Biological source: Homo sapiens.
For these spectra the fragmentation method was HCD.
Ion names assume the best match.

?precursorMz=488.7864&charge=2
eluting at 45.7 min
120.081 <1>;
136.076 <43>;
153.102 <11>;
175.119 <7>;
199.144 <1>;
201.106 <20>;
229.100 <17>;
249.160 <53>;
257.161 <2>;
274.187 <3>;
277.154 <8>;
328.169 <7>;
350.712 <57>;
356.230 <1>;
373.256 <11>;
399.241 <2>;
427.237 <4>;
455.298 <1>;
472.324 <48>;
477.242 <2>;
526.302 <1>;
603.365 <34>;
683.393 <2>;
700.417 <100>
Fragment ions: [(175.119, "y1"), (274.187, "y2"), (373.256, "y3"), (472.324, "y4"), (603.365, "y5"), (700.417, "y6"), (350.712, "y6(2+)"), (277.154, "b2"), (257.161, "y2-NH3"), (356.230, "y3-NH3"), (455.298, "y4-NH3"), (683.393, "y6-NH3"), (249.160, "a2"), (199.144, "int. VV"), (201.106, "int. PM-CO"), (229.100, "int. PM"), (328.169, "int. PMV"), (427.237, "int. PMVV"), (526.302, "int. PMVVV"), (136.076, "immonium Y")]
Suggested sequence: YLPMVVVR - 99%
Mods: none
Formula: C46H77N11O10S
Calculated monoisotopic mass: 975.5576 Da
Error: +0.7 ppm
Matched intensity: 96%
Bonds covered: 6 of 7
Neutral mass: 975.558 Da